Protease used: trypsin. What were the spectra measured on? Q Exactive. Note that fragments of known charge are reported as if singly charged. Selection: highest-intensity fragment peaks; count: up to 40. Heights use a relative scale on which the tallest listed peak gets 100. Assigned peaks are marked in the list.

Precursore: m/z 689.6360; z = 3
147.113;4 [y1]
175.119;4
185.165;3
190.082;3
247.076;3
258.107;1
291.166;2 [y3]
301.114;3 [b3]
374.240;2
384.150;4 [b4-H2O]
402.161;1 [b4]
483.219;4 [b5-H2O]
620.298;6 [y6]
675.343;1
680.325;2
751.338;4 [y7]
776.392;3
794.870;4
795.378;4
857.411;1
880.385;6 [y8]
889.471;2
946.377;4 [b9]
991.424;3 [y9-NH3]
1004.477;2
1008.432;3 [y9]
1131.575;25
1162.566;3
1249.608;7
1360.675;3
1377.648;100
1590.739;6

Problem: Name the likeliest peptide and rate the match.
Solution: {"GDQTVSDNELQEMSNQGSK": "secure, 99%"}

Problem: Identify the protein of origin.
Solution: Clusterin (CLU, P10909), residues 22 to 40.

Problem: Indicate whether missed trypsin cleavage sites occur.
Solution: No missed sites.